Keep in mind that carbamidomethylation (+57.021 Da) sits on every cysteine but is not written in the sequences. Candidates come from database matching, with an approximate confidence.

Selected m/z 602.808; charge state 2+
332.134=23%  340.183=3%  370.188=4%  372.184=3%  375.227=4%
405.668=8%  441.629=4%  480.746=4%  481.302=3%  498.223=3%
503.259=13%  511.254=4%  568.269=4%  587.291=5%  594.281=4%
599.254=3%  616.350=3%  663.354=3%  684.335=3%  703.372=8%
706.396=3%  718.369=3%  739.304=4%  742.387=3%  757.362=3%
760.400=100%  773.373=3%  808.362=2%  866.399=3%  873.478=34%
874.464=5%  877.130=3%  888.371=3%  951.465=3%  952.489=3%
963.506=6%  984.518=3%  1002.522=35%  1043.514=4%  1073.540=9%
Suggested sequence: MAELGSLEQAR, high
Elemental formula: C49H85N15O18S | Calculated monoisotopic mass: 1203.5918 Da | Matched intensity: 71% | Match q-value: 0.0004
Marked peaks: 503.26 y4 | 616.35 y5 | 703.37 y6 | 760.40 y7 | 873.48 y8 | 1002.52 y9 | 1073.54 y10 | 332.13 b3 | 742.39 y7-H2O | 372.18 y7-NH3++ | 984.52 y9-H2O | 684.34 b7-H2O | 594.28 prec-NH3++

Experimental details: Conditions of this sample: organism: Vibrio parahaemolyticus; strain: RIMD2210633. Proteins were subjected to digestion with trypsin.